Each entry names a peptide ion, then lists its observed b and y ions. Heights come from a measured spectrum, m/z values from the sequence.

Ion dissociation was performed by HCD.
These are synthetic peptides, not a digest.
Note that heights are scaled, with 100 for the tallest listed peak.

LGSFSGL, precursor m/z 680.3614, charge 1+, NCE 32
258.145,100 <b3+>
276.155,45 <y3+>
171.113,36 <b2+>
492.245,26 <b5+>
405.213,23 <b4+>
423.224,22 <y4+>
189.123,19 <y2+>
549.267,16 <b6+>
132.102,12 <y1+>
567.277,9 <y6+>
510.256,5 <y5+>

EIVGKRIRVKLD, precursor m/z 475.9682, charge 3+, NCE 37
592.385,100 <y10++>
542.851,51 <y9++>
134.045,18 <y1+>
648.927,13 <y11++>
590.388,7 <b10++>
243.134,5 <b2+>
247.129,4 <y2+>
514.340,4 <y8++>
646.930,4 <b11++>
450.293,3 <y7++>
743.477,3 <y6+>
375.224,2 <y3+>
630.393,2 <y5+>

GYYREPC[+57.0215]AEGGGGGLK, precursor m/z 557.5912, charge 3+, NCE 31
725.841,100 <y14++>
545.304,71 <y7+>
674.347,38 <y8+>
745.384,33 <y9+>
669.299,21 <b5+>
644.309,20 <y13++>
488.283,13 <y6+>
221.092,11 <b2+>
997.420,11 <b8+>
463.695,10 <b7++>
926.383,10 <b7+>
147.113,8 <y1+>
499.213,8 <b8++>
540.257,8 <b4+>
431.261,7 <y5+>
501.737,7 <y11++>
260.197,5 <y2+>
374.240,5 <y4+>
383.680,5 <b6++>
905.415,5 <y10+>
317.218,4 <y3+>
1002.467,4 <y11+>
706.288,3 <b14++>
766.352,3 <b6+>
563.735,2 <b9++>
273.156,1 <y7++>
335.153,1 <b5++>

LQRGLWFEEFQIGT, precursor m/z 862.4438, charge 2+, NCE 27
717.862,100 <b11++>
1434.716,71 <b11+>
580.298,68 <b9++>
1159.589,67 <b9+>
754.436,54 <b6+>
653.833,49 <b10++>
1306.658,46 <b10+>
1030.547,40 <b8+>
774.404,38 <b12++>
901.504,38 <b7+>
568.357,37 <b5+>
290.171,22 <y3+>
242.150,17 <b2+>
515.777,16 <b8++>
418.230,15 <y4+>
177.087,13 <y2+>
398.251,13 <b3+>
802.915,9 <b13++>
120.066,6 <y1+>
565.298,6 <y5+>
1547.801,6 <b12+>
451.256,3 <b7++>
970.452,2 <y8+>
1156.531,2 <y9+>
1482.738,2 <y12+>
694.341,1 <y6+>
823.383,1 <y7+>

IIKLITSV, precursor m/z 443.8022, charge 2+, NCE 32
660.429,100 <y6+>
205.118,95 <y2+>
118.086,65 <y1+>
355.270,60 <b3+>
468.354,49 <b4+>
227.175,42 <b2+>
773.513,34 <y7+>
306.166,18 <y3+>
581.438,13 <b5+>
682.486,9 <b6+>
419.250,6 <y4+>
769.518,6 <b7+>
532.334,5 <y5+>
341.747,1 <b6++>

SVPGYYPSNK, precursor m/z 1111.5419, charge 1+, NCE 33
445.241,100 <y4+>
925.441,79 <y8+>
608.304,24 <y5+>
261.156,10 <y2+>
348.188,6 <y3+>
771.367,5 <y6+>
828.389,4 <y7+>
504.245,3 <b5+>
667.309,2 <b6+>

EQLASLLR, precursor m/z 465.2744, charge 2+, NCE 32
559.356,100 <y5+>
672.440,80 <y6+>
488.319,74 <y4+>
175.119,20 <y1+>
258.108,20 <b2+>
401.287,16 <y3+>
288.203,13 <y2+>
371.193,2 <b3+>

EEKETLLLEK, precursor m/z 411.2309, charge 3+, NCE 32
389.239,100 <y3+>
502.324,85 <y4+>
276.155,73 <y2+>
147.113,72 <y1+>
617.278,14 <b5+>
251.665,9 <y4++>
615.408,8 <y5+>
516.230,7 <b4+>
730.362,6 <b6+>
387.187,4 <b3+>
551.821,3 <y9++>
195.123,2 <y3++>
259.092,2 <b2+>
487.300,2 <y8++>
716.455,2 <y6+>
845.498,2 <y7+>

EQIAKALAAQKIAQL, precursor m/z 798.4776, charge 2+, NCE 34
258.108,100 <b2+>
371.193,30 <b3+>
641.362,22 <b6+>
1024.579,15 <b10+>
572.377,14 <y5+>
442.230,12 <b4+>
754.446,11 <b7+>
825.483,11 <b8+>
896.520,11 <b9+>
260.160,10 <y2+>
1154.726,8 <y11+>
633.382,7 <b12++>
771.472,7 <y7+>
842.509,7 <y8+>
1026.631,7 <y10+>
955.594,6 <y9+>
331.198,5 <y3+>
570.325,5 <b5+>
613.385,5 <y12++>
668.901,5 <b13++>
1152.674,5 <b11+>
1225.763,5 <y12+>
700.435,4 <y6+>
1265.758,3 <b12+>
1336.795,3 <b13+>
577.866,2 <y11++>
732.930,2 <b14++>
1338.847,2 <y13+>
132.102,1 <y1+>
444.282,1 <y4+>
576.840,1 <b11++>